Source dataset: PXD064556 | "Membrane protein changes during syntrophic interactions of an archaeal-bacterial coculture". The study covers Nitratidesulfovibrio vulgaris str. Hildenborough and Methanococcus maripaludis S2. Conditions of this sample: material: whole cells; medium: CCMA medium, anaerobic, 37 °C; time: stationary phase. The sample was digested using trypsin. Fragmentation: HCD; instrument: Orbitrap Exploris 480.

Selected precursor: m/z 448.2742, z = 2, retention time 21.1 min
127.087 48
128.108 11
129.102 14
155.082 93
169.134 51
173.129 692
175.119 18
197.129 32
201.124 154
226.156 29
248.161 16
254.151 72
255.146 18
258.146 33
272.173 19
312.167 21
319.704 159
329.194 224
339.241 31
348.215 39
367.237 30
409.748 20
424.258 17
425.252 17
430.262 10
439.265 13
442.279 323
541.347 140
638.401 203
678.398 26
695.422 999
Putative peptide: SLGPVLGPR
Probability: 0.99
Modified residues: none
Molecular formula: C40H70N12O11
Precursor mass error: +5.7 ppm
Explained intensity: 96%
Bond coverage: 7 of 8
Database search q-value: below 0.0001
Protein: Large ribosomal subunit protein uL1 (rpl1, Q6M0L0)
Location: 118-126
Species: Methanococcus maripaludis
Observed mass: 894.534 Da
Peaks accounted for: {"175.119": "y1", "272.173": "y2", "329.194": "y3", "442.279": "y4", "541.347": "y5", "638.401": "y6", "319.704": "y6^2", "695.422": "y7", "348.215": "y7^2", "201.124": "b2", "258.146": "b3", "255.146": "y2-17", "312.167": "y3-17", "425.252": "y4-17", "678.398": "y7-17", "173.129": "a2", "439.265": "precursor-18^2", "127.087": "internal GP-28", "155.082": "internal GP", "169.134": "internal PV-28", "197.129": "internal PV", "254.151": "internal GPV", "367.237": "internal LGPV"}